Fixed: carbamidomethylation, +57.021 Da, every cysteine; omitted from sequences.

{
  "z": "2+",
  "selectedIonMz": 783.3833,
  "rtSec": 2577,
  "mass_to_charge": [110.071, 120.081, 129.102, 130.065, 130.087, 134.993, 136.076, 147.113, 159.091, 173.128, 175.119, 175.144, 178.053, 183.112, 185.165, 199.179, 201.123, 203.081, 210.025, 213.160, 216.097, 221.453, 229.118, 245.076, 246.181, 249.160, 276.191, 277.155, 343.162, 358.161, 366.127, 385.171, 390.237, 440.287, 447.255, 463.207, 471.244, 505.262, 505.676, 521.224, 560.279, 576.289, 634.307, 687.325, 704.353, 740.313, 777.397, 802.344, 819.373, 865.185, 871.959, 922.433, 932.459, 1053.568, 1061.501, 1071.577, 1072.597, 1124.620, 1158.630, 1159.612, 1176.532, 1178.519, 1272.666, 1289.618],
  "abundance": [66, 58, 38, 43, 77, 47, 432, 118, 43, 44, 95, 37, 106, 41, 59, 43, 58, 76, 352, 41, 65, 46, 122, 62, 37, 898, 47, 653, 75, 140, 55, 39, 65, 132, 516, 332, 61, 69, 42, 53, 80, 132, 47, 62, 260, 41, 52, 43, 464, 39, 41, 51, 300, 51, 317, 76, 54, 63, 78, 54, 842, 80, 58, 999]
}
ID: YIIDELDQICQR
Match confidence: secure
Theoretical neutral mass: 1564.7555 Da
Explained intensity: 67%
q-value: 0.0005
Neutral mass: 1564.752 Da
Residues whose order the peaks leave open: Y1-I2, C10-Q11
Peak identities:
immonium Y	136.08
y1	175.12
ID-CO internal	201.12
ID internal	229.12
DE internal	245.08
a2	249.16
b2	277.16
IDE internal	358.16
b3	390.24
y3	463.21
IIDE internal	471.24
b4	505.26
y4	576.29
b5	634.31
y5-NH3	687.33
y5	704.35
y6-NH3	802.34
y6	819.37
y7	932.46
y8	1061.50
y9	1176.53
y10	1289.62

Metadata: Proteins were proteolysed with trypsin. Note that the instrument was Q Exactive Plus.